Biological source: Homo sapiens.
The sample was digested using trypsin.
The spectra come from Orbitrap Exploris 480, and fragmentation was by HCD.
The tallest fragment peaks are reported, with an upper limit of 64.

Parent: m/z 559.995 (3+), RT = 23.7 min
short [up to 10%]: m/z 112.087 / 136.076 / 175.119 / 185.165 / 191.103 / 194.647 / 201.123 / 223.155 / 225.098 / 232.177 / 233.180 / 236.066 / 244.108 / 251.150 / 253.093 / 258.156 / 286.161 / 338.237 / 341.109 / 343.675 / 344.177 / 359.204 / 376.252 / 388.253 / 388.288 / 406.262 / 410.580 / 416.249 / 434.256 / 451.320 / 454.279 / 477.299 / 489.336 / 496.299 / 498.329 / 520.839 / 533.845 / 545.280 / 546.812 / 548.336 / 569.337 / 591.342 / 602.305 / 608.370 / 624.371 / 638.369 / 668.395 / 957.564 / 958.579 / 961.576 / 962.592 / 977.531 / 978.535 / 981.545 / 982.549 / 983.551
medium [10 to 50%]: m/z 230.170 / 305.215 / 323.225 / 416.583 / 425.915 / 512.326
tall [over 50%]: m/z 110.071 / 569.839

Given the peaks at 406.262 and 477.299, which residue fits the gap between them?
The interval measures 71.037 and matches alanine (A), residue mass 71.037.

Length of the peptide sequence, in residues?
The peptide is 10 residues long.

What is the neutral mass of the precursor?
The neutral mass is 1676.963 Da, from (m/z − 1.00728) × 3.

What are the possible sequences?
* [+304.2071]-TANK[+304.2071]DHLVTA	99%

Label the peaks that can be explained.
{"immonium H": 110.071, "b_5^2": 569.839, "b_4^2": 512.326, "tag ion": 305.215, "b_6^2": 638.369, "b_1": 406.262, "b_2": 477.299, "DH-28 internal": 225.098, "y_2": 191.103, "b_3": 591.342, "VT internal": 201.123, "K[+304.2071]D internal": 548.336, "HL-28 internal": 223.155, "HL internal": 251.150, "DH internal": 253.093}

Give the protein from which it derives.
Peptidyl-prolyl cis-trans isomerase FKBP3 (FKBP3, Q00688), residues 53 to 62.

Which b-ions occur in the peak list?
b1, b2, b3, b4, b5 and b6.

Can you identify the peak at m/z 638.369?
You are looking at b_6^2 at m/z 638.369, which corresponds to the first 6 residues (TANKDH), charge 2+.

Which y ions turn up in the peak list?
y2.